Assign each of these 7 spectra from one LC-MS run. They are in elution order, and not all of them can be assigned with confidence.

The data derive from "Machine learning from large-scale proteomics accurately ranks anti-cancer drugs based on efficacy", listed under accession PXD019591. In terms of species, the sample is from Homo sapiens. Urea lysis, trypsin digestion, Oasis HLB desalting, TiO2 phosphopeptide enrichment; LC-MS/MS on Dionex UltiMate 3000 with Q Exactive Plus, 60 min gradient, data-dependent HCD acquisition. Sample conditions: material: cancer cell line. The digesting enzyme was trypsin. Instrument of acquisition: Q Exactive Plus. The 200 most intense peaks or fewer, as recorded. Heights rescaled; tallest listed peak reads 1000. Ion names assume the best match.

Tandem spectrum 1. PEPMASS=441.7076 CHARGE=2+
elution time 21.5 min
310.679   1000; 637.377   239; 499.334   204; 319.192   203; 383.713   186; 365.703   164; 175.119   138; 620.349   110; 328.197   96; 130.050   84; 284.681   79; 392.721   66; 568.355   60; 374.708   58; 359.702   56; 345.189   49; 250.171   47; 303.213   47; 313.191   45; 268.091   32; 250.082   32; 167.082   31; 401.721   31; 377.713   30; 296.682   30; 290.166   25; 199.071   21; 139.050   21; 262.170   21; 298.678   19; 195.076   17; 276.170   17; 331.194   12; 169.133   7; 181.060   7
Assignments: b1 at 130.050, y1 at 175.119, b2-H2O at 199.071, y4^2+ at 250.171, y5-H3PO4^2+ at 284.681, y2 at 303.213, y6-H3PO4^2+ at 328.197, p-H3PO4^2+ at 392.721, y4 at 499.334, y5-H3PO4 at 568.355
Putative peptide: [Acetyl]-SSS[Phospho]PVKR - 0.99
Mass error: -0.2 ppm; Backbone bonds with an ion: 4 of 6; Protein: Transaldolase (TALDO1, P37837); Residues: 2-8; Species: Homo sapiens

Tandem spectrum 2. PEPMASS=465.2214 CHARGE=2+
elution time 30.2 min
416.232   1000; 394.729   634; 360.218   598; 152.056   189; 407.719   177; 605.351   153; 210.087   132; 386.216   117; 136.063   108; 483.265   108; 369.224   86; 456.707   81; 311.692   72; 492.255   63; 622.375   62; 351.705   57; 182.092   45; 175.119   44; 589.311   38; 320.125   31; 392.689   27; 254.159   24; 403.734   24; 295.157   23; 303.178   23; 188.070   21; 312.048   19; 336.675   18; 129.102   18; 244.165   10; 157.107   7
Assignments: y1-H2O at 157.107, y1 at 175.119, y3 at 386.216, p-H3PO4^2+ at 416.232, p-NH3^2+ at 456.707, y4 at 483.265
Putative peptide: T[Phospho]KHPPNR - 0.30

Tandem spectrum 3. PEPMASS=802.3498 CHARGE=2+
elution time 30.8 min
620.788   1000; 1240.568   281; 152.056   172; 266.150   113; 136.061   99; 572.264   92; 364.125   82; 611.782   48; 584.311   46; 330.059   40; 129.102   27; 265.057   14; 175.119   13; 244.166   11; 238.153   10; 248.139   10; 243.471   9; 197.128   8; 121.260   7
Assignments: y1 at 175.119, int(PV) at 197.128, b2 at 265.057, b3-H3PO4 at 266.150, b3 at 364.125, y10^2+ at 572.264, y5 at 584.311, y11-H2O^2+ at 611.782, y11^2+ at 620.788, y11 at 1240.568
Putative peptide: S[Phospho]PVPPSC[Carbamidomethyl]QSPSPQR - 0.90
Mass error: -0.7 ppm; Backbone bonds with an ion: 5 of 13; Protein: TANK-binding kinase 1-binding protein 1 (TBKBP1, A7MCY6); Residues: 400-413; Species: Homo sapiens

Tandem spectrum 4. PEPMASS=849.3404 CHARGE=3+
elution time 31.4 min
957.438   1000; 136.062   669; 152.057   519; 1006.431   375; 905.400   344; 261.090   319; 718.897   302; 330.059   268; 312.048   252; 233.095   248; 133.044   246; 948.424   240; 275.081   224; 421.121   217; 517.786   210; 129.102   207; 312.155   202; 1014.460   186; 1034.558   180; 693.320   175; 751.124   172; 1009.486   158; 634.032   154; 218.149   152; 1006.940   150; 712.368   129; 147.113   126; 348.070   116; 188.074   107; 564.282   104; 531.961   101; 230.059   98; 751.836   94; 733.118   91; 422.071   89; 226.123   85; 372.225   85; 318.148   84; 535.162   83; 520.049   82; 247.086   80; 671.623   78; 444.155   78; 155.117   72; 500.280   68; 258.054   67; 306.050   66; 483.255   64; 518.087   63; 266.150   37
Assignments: y1-H2O at 129.102, imm. C(cam) at 133.044, y1 at 147.113, y2 at 218.149, a2 at 233.095, b2 at 261.090, b3 at 421.121, b4 at 535.162, y5 at 564.282, y6 at 693.320, y14-H3PO4^2+ at 751.836, y8 at 905.400, y18-H3PO4^2+ at 957.438, y18^2+ at 1006.431, y18^2+ iso1 at 1006.940, y19-H3PO4^2+ at 1014.460
Putative peptide: MEC[Carbamidomethyl]NPSQVNGSRNS[Phospho]PDEC[Carbamidomethyl]SVAK - 0.75 or MEC[Carbamidomethyl]NPSQVNGS[Phospho]RNSPDEC[Carbamidomethyl]SVAK - 0.15
Protein: Transcriptional regulator ERG (ERG, P11308); Residues: 68-89; Species: Homo sapiens

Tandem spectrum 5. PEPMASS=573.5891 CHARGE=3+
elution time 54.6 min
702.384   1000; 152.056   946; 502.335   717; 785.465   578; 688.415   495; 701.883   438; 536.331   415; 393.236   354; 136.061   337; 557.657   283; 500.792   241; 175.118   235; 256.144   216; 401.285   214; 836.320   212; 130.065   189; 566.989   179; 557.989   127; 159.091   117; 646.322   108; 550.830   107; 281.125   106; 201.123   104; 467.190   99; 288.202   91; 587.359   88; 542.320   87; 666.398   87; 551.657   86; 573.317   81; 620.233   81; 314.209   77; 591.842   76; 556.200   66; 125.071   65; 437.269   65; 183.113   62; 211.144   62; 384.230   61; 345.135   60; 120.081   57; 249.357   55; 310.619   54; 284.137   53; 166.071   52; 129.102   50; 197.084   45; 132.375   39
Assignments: imm. W at 159.091, y1 at 175.118, b3-H3PO4 at 281.125, y2 at 288.202, y6-H2O^2+ at 384.230, y6^2+ at 393.236, y3 at 401.285, b9-H3PO4^2+ at 467.190, y4 at 502.335, y5 at 688.415, y6 at 785.465, b8-H3PO4 at 836.320
Putative peptide: S[Phospho]PNSHDSEPWTLLR - 0.85 or SPNS[Phospho]HDSEPWTLLR - 0.10
Mass error: -0.4 ppm; Backbone bonds with an ion: 6 of 13; Protein: Calmodulin-regulated spectrin-associated protein 1 (CAMSAP1, Q5T5Y3); Residues: 722-735; Species: Homo sapiens

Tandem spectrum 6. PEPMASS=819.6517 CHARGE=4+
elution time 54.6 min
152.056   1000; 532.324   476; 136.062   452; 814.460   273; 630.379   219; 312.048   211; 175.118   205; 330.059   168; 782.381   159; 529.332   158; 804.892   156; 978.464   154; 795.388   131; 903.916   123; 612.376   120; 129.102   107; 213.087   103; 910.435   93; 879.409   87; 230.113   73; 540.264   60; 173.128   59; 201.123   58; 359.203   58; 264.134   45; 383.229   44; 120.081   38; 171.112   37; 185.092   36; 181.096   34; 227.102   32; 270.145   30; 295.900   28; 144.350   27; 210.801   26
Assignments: imm. F at 120.081, y1 at 175.118, b5 at 529.332, y4 at 532.324, int(PDLVD) at 540.264, b6-H2O at 612.376, b6 at 630.379, b8 at 814.460
Putative peptide: KTVSLTPSPTTQVETPDLVDHDNTS[Phospho]PLFR - 0.40 or KTVSLTPSPTTQVET[Phospho]PDLVDHDNTSPLFR - 0.10

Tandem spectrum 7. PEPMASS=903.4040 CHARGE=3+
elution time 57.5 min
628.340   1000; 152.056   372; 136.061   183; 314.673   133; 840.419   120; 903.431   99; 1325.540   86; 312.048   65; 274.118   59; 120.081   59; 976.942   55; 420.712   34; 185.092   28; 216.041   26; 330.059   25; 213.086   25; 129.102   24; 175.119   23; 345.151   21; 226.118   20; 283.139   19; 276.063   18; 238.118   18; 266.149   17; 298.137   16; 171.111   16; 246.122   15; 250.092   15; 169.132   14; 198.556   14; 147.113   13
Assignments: imm. F at 120.081, y1 at 175.119, int(PD-CO) at 185.092, int(PD) at 213.086, imm. Y(ph) at 216.041, int(PQ) at 226.118, a2 at 246.122, y5^2+ at 266.149, b2 at 274.118, int(GPQ) at 283.139, y6^2+ at 314.673, b3 at 345.151, y8^2+ at 420.712, y6 at 628.340, y8 at 840.419, y17^2+ at 976.942
Putative peptide: SWAEGPQPPTAQVY[Phospho]EFPDPPTSAR - 0.80 or SWAEGPQPPT[Phospho]AQVYEFPDPPTSAR - 0.10
Protein: Cas scaffolding protein family member 4 (CASS4, Q9NQ75); Residues: 118-141; Species: Homo sapiens